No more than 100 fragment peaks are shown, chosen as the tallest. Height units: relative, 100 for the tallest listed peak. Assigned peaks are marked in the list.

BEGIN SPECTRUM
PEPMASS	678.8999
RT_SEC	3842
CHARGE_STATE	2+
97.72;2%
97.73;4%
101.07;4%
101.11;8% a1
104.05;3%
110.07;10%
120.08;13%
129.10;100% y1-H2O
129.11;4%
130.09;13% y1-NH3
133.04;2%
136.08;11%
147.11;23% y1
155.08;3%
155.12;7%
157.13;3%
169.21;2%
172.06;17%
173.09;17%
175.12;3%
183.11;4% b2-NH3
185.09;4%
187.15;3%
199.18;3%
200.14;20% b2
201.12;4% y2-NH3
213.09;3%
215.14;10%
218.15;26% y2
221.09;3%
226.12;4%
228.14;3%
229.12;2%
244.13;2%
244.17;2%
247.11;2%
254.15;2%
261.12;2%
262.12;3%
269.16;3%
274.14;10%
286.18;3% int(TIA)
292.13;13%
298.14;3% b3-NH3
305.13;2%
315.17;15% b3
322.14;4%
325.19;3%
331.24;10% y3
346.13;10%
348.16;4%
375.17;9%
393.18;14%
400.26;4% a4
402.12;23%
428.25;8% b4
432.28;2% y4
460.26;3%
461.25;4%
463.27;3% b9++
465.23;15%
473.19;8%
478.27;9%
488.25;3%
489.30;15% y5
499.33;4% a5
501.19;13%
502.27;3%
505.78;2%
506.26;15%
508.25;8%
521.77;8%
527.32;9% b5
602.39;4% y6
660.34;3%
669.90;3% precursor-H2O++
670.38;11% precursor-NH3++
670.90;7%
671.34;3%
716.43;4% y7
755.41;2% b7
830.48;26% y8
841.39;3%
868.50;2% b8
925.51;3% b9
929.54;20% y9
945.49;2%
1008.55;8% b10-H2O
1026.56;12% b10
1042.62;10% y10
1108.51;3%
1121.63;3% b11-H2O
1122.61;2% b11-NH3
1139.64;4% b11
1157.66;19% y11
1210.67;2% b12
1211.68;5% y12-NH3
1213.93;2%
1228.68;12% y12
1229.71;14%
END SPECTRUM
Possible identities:
1) KADLVNNLGTIAK (0.99)
Mods: none
Chemical formula: C59H105N17O19
Precursor error: +5.9 ppm
Matched intensity: 53%
Bond coverage: 12 of 12
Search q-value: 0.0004
Observed mass: 1355.785 Da
Termini: one end was not made by the enzyme
Order not fixed by the main ion series: none

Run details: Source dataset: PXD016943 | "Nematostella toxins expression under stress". Material from Nematostella vectensis was analysed. Conditions of this sample: material: whole polyps (3 females pooled); strain: North Carolina population; treatment: control (20 °C, normal conditions). Proteins were cut into peptides with trypsin. MS2 spectra: HCD, acquired on Q Exactive.